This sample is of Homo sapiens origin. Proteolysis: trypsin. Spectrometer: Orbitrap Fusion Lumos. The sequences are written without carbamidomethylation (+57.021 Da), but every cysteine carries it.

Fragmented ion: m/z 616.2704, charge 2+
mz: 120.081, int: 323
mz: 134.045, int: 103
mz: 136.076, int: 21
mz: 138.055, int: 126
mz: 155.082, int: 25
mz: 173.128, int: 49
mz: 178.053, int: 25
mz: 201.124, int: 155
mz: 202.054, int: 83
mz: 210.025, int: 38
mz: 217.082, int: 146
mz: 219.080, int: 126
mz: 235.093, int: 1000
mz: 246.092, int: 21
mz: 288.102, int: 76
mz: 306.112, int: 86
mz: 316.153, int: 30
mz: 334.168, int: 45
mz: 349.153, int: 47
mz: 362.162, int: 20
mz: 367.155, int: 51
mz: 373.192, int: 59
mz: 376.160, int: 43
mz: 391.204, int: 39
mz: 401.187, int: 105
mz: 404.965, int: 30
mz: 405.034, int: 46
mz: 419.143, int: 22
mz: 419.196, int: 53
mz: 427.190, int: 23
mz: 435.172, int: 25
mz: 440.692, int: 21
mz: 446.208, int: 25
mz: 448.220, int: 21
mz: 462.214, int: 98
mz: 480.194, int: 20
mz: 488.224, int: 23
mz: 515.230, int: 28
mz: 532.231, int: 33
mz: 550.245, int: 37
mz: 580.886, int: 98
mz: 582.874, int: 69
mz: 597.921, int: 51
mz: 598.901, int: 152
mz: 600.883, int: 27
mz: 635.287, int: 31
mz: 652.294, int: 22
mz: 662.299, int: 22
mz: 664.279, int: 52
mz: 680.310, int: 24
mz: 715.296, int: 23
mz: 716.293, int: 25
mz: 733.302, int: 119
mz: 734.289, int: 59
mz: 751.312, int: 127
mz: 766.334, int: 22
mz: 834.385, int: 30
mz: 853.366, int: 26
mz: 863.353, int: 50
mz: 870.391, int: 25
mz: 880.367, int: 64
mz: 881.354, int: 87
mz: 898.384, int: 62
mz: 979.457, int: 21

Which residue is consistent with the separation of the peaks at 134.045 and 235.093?
Gap 101.048: threonine (T), residue mass 101.048.

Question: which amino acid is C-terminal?
D (aspartate).

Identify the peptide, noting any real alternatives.
AM[+15.9949]SIMNSFVTD (99%)

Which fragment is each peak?
120.081 imm(F); 134.045 y1; 155.082 b2-CH4SO; 173.128 int SI-CO; 201.124 int SI; 217.082 y2-H2O; 219.080 b2; 235.093 y2; 246.092 int MN; 288.102 b3-H2O; 306.112 b3; 316.153 y3-H2O; 349.153 int NSF; 391.204 a4; 401.187 b4-H2O; 419.196 b4; 446.208 int SIMN; 448.220 int NSFV; 480.194 int MNSF; 532.231 b5-H2O; 664.279 b6; 733.302 b7-H2O; 734.289 b7-NH3; 751.312 b7; 834.385 b8-CH4SO; 870.391 a8; 880.367 b8-H2O; 881.354 b8-NH3; 898.384 b8

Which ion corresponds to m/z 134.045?
For m/z 134.045, the assignment is y1: the last residue (D), charge 1+.

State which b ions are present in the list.
b2, b3, b4, b6, b7 and b8.

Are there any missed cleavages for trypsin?
No missed cleavages.